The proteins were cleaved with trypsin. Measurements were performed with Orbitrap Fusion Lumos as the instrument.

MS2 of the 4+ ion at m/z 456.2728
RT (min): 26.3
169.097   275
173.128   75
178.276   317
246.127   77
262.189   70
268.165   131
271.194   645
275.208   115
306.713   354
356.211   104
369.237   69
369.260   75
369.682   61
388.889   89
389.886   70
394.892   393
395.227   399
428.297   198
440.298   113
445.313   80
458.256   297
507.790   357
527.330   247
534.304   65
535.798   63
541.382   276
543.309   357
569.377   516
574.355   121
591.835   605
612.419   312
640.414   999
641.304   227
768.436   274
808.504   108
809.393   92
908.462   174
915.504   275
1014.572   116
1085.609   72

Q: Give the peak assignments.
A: y2 275.208 | y4 445.313 | y5 574.355 | y6++ 356.211 | y7 768.436 | y8 915.504 | y8++ 458.256 | y9 1014.572 | y9++ 507.790 | y10 1085.609 | y10++ 543.309 | y11++ 591.835 | y11+++ 394.892 | b3 369.260 | b5 569.377 | b6 640.414 | b7++ 369.237 | b8 808.504 | y10-H2O++ 534.304 | a5 541.382 | a6 612.419 | int AP 169.097 | int PAV 268.165 | y11+++ M+1 395.227

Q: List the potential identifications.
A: LVRSIAPAVFGHEAVKK
P(correct): 99%

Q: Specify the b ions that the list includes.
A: b3, b5, b6, b7 and b8.

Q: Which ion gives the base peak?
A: For m/z 640.414, the assignment is b6: the first 6 residues (LVRSIA), charge 1+.